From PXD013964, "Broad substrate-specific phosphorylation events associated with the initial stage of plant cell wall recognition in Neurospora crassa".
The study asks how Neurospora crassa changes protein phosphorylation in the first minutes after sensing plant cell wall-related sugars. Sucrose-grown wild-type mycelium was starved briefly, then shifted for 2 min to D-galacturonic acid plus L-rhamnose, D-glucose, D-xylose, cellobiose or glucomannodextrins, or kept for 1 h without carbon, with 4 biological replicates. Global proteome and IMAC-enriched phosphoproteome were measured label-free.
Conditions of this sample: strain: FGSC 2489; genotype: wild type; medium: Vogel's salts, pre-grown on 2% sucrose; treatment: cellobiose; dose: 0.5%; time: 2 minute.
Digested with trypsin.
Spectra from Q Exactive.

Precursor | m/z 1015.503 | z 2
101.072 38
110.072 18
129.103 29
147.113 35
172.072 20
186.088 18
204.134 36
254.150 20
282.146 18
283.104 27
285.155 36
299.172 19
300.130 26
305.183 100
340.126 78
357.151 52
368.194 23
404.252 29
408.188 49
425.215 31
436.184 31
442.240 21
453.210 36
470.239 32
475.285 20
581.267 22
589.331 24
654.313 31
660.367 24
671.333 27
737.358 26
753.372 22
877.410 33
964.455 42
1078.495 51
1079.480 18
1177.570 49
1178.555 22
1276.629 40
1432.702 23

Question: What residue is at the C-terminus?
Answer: Lysine, K.

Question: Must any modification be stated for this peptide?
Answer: Yes, this peptide has carbamidomethylation on C14.

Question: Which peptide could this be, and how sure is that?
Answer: GNQGIQGVVVNSGC[Carbamidomethyl]ANAVTGK
Posterior probability: 99%

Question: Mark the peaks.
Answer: 147.113 (y1) | 204.134 (y2) | 305.183 (y3) | 404.252 (y4) | 475.285 (y5) | 589.331 (y6) | 660.367 (y7) | 877.410 (y9) | 964.455 (y10) | 1078.495 (y11) | 1177.570 (y12) | 1276.629 (y13) | 1432.702 (y15) | 172.072 (b2) | 300.130 (b3) | 357.151 (b4) | 470.239 (b5) | 129.103 (y1-H2O) | 283.104 (b3-NH3) | 340.126 (b4-NH3) | 453.210 (b5-NH3) | 581.267 (b6-NH3) | 737.358 (b8-NH3) | 442.240 (a5) | 186.088 (int(QG)) | 285.155 (int(QGV)) | 299.172 (int(QGI)) | 101.072 (imm Q)

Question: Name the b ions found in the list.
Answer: b2, b3, b4 and b5.

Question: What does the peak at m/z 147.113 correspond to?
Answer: m/z 147.113 is due to y1, that is, the last residue (K), charge 1+.